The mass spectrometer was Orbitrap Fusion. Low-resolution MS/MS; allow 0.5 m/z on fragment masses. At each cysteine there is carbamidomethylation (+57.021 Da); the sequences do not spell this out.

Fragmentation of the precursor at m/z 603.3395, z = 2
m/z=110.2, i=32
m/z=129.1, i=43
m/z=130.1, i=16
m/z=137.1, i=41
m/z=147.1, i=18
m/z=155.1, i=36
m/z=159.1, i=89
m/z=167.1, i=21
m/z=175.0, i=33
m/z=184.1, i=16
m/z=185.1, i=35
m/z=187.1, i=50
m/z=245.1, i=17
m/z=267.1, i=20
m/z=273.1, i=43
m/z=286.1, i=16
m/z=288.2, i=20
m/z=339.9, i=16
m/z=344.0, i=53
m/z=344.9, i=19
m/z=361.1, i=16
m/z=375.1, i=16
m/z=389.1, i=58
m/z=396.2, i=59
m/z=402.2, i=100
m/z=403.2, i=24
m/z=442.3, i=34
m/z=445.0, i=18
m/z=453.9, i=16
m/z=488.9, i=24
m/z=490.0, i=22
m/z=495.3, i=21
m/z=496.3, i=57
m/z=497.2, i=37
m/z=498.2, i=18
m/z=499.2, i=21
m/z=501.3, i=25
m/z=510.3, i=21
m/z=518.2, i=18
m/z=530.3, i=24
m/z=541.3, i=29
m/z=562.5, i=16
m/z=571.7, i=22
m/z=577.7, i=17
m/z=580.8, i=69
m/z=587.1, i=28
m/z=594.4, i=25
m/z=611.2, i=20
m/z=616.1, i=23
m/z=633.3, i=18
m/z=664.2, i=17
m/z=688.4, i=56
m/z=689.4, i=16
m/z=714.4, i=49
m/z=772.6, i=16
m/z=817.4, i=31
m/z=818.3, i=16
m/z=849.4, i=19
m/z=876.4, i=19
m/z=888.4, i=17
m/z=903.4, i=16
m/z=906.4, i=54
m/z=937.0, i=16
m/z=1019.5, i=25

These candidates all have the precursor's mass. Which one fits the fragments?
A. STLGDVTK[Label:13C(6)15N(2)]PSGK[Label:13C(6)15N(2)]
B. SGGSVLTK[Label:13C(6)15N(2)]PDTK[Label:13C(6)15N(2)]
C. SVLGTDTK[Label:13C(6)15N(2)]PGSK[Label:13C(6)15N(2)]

Best fit: C
In terms of matched b and y ions, the counts are 5 for A, 3 for B and 10 for C.

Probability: 0.99
What each peak is: 137.1 (y1-H2O+); 155.1 (y1+); 159.1 (a2+); 187.1 (b2+); 396.2 (y4+); 453.9 (y9++); 510.3 (y10++); 594.4 (p-H2O++); 633.3 (y6+); 849.4 (y8+); 888.4 (y9-H2O+); 906.4 (y9+); 1019.5 (y10+)